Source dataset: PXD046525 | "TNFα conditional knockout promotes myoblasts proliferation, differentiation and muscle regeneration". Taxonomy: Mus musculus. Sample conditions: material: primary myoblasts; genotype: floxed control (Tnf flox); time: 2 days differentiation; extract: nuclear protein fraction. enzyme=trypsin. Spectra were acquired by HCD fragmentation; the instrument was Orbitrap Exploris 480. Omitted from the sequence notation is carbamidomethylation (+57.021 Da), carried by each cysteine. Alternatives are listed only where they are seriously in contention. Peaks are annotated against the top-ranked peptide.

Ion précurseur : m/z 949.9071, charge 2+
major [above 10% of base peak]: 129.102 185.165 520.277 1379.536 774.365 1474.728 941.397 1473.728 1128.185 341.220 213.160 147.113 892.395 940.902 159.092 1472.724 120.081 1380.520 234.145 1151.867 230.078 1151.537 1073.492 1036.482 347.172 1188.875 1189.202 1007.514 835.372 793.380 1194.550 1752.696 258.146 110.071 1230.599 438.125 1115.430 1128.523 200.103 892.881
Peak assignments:
120.081	F immonium
129.102	y1-H2O
147.113	y1
230.078	b2
258.146	y2-H2O
520.277	y4
835.372	y14 2+
892.395	y15 2+
940.902	p-H2O 2+
941.397	p-NH3 2+
1115.430	b10
1379.536	b12
1752.696	b15
Leading candidate: DNADGTYQVEYTPFEK, carrying a sodium ion in place of a proton (+21.982 Da) at an undetermined site
Estimated confidence: 35%
Neutral mass: 1897.800 Da